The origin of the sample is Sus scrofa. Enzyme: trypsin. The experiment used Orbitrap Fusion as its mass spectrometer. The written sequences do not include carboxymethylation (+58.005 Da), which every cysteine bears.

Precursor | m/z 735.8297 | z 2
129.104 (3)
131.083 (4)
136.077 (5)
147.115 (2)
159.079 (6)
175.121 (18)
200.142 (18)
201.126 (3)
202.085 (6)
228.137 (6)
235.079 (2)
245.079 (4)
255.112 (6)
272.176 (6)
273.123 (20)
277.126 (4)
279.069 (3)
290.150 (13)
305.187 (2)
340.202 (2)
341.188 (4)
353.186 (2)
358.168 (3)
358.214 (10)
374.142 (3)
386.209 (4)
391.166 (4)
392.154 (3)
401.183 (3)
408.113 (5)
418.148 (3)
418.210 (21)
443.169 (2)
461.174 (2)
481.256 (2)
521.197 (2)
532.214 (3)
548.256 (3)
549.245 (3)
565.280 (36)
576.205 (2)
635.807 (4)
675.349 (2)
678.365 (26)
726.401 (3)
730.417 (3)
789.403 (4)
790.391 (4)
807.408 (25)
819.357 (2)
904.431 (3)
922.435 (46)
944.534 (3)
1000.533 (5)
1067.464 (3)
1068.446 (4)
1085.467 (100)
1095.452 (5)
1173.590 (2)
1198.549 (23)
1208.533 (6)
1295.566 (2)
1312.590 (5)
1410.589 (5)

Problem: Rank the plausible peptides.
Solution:
1. ASNIM(+31.99)DELFQDR	fairly high, 90%

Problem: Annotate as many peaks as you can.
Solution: 131.08 a2; 159.08 b2; 175.12 y1; 200.14 int NI-CO; 202.09 int SN; 228.14 int NI; 245.08 int DE; 255.11 b3-H2O; 273.12 b3; 277.13 int IM(+31.99); 279.07 int M(+31.99)D; 290.15 y2; 358.17 int DEL; 358.21 a4; 386.21 b4; 391.17 int NIM(+31.99); 392.15 int IM(+31.99)D; 401.18 y3-NH3; 408.11 int M(+31.99)DE; 418.21 y3; 521.20 int IM(+31.99)DE; 532.21 b5-NH3; 548.26 y4-NH3; 549.25 b5; 565.28 y4; 678.37 y5; 789.40 y6-H2O; 807.41 y6; 904.43 y7-H2O; 922.44 y7; 1067.46 y8-H2O; 1068.45 y8-NH3; 1085.47 y8; 1198.55 y9; 1295.57 y10-NH3; 1312.59 y10

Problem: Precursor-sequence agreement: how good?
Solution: Compared with the calculated m/z (735.8301), the error amounts to -0.6 ppm.

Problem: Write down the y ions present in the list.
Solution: y1, y2, y3, y4, y5, y6, y7, y8, y9 and y10.

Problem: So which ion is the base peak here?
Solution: What appears at m/z 1085.467 is y8, namely the last 8 residues (MDELFQDR), charge 1+.